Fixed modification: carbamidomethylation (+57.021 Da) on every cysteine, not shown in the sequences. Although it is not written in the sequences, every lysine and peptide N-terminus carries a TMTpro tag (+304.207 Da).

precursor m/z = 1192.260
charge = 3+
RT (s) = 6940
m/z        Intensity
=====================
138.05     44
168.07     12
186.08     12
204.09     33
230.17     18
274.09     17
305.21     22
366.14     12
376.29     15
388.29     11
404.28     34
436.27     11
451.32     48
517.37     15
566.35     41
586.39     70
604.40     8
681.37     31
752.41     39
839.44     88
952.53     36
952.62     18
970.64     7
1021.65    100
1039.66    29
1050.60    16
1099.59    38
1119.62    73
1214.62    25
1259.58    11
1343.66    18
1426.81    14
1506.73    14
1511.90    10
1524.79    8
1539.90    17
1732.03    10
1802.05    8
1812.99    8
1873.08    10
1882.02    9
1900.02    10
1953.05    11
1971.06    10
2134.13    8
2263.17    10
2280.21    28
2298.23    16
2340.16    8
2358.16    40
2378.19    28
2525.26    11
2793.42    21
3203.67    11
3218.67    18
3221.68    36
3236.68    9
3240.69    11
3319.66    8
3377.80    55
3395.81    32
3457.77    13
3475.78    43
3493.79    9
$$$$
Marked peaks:
y1 +K 451.32
y2 +D 566.35
y3 +D 681.37
y4 +A 752.41
y5 +S 839.44
y6 +L 952.53
y7 +F 1099.59
y8 +D 1214.62
y9 +E 1343.66
y10 +Y 1506.73
y19 2358.16
b1 +V 404.28
b2 +L 517.37
b6 1050.60
b10 1524.79
y19-H2O 2340.16
y23-H3PO4 2793.42
b3-H3PO4 586.39
b6-H3PO4 952.62
b7-H3PO4 1119.62
b10-H3PO4 1426.81
b11-H3PO4 1539.90
b14-H3PO4 1812.99
b15-H3PO4 1900.02
b16-H3PO4 1971.06
b17-H3PO4 2134.13
b18-H3PO4 2263.17
b19-H3PO4 2378.19
b20-H3PO4 2525.26
a1 376.29
intact tag 305.21
Best match: VLS[Phospho]PLRS[Phospho]PPLIGSESAYEDFLSADDK (fairly confident)
Share of listed intensity explained: 55%
Taxon: Rattus norvegicus

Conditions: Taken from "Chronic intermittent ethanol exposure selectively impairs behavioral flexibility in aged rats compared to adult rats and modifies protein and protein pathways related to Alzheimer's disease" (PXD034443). The material is from Rattus norvegicus. Sample conditions: material: hippocampus; time: aged (70 weeks old at start); extract: phosphopeptide enrichment; tmt mix: ethanol gavage and water gavage rats; fraction: 4. Peptides were produced with trypsin as the protease. The data come from Q Exactive HF.